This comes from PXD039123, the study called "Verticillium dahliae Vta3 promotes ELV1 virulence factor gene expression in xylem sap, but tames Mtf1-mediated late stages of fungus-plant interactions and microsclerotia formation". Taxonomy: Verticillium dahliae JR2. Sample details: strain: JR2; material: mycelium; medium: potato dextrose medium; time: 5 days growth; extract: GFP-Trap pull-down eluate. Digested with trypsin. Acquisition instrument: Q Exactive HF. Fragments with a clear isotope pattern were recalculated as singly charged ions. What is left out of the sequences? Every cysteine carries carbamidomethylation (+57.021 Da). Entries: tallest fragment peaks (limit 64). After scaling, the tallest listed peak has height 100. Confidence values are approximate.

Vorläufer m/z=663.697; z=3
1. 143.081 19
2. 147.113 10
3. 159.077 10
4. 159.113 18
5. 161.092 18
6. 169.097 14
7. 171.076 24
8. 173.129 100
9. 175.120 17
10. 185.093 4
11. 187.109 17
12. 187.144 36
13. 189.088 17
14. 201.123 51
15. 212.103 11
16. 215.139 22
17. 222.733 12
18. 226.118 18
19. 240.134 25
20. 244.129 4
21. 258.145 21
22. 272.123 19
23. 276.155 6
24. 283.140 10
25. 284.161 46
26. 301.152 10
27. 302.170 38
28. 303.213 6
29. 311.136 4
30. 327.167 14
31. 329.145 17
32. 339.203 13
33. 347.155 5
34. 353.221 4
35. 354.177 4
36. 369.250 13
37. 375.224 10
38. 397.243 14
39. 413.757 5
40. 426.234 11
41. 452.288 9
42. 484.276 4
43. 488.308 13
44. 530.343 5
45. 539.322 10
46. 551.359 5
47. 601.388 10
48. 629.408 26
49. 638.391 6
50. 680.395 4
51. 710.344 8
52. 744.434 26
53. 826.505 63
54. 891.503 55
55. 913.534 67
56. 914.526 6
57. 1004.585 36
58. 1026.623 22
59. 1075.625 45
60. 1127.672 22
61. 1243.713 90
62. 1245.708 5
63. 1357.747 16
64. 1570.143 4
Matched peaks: 175.120 y1 +R; 303.213 y2 +K; 530.343 y4 +QV; 629.408 y5 +V; 744.434 y6 +D; 891.503 y7 +F; 1004.585 y8 +L; 1075.625 y9 +A; 1243.713 y11 +PA; 1357.747 y12 +N; 189.088 b2 +ST; 347.155 b4 +TG; 171.076 b2-H2O; 272.123 b3-H2O; 329.145 b4-H2O; 161.092 a2; 226.118 int(GVS-H2O); 240.134 int(PAA); 244.129 int(GVS); 258.145 int(TGV); 283.140 int(NPA); 301.152 int(SVN); 353.221 int(PAAL); 354.177 int(NPAA)
Possible sequences: {"STTGVSVNPAALFDVQVKR": "99%"}
Modifications: none | Molecular formula: C87H145N25O28 | Monoisotopic mass: 1988.0691 Da | Matched intensity: 41% | Bond coverage: 12 of 18 | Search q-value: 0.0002 | Residues whose order the peaks leave open: S1-T2, T3-G4, V5-V7, P9-A10, Q16-V17